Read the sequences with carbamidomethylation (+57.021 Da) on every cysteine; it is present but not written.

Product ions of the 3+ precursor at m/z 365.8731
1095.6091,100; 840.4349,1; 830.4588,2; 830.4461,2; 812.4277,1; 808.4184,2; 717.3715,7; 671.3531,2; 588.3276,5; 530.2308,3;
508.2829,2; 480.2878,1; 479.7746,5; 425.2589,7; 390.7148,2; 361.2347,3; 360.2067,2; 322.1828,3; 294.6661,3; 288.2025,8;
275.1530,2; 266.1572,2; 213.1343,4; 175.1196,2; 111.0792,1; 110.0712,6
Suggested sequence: HKLEYHLR
Est. probability: 0.99
Formula: C50H78N16O12; Precursor mass error: -0.9 ppm; Bonds covered: 7 of 7; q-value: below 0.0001; Residues whose order the peaks leave open: none
What each peak is: 110.0712 = immonium H | 175.1196 = y1 | 213.1343 = y3^2 | 266.1572 = b2 | 288.2025 = y2 | 294.6661 = y4^2 | 361.2347 = b3-H2O | 425.2589 = y3 | 479.7746 = y7^2 | 508.2829 = b4 | 588.3276 = y4 | 671.3531 = b5 | 717.3715 = y5 | 808.4184 = b6 | 812.4277 = y6-H2O | 830.4461 = y6 | 1095.6091 = parent

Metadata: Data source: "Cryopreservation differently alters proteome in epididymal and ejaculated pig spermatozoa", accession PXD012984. This one is from Sus scrofa domesticus. Experimental condition: material: spermatozoa. Proteins were subjected to digestion with trypsin. For these measurements the instrument was TripleTOF 5600.